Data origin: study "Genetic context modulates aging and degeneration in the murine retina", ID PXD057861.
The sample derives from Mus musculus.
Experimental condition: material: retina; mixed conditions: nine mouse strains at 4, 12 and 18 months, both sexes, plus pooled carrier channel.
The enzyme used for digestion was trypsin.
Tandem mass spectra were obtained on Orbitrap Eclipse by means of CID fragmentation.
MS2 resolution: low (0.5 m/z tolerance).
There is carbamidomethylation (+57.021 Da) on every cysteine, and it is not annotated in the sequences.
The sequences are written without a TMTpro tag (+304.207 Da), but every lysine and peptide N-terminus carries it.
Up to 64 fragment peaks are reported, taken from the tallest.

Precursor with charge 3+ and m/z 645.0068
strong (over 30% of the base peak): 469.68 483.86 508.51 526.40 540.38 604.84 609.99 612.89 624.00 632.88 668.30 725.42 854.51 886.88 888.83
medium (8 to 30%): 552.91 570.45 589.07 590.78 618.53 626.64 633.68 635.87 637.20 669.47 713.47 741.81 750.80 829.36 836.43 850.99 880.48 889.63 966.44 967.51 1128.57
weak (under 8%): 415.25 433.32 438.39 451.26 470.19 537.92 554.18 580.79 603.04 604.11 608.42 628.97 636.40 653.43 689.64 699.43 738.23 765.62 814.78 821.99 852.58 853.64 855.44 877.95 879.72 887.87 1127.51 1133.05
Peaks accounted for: {"b4++": 415.25, "y1+": 451.26, "b5++": 483.86, "y2+": 508.51, "b6++": 540.38, "y7++": 552.91, "b2+": 570.45, "b7++": 604.84, "y8++": 632.88, "y3+": 668.30, "b9++": 713.47, "y4+": 725.42, "b10++ or y10-H2O++": 741.81, "y10++": 750.80, "b4+": 829.36, "y5-H2O+": 836.43, "y5+": 854.51, "y5+ M+1": 855.44, "b5+": 966.44, "y6+": 967.51}
Sequences that fit:
- QHVCHIEGCGK [99%]
Modified residues: only the fixed ones
Precursor mass error: +1.6 ppm
Matched intensity: 48%
Cleavages seen: 10 of 10
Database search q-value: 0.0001
Protein match: Transcription factor Sp4 (Sp4, Q62445)
Residues: 644-654
Residues the ladder does not order: none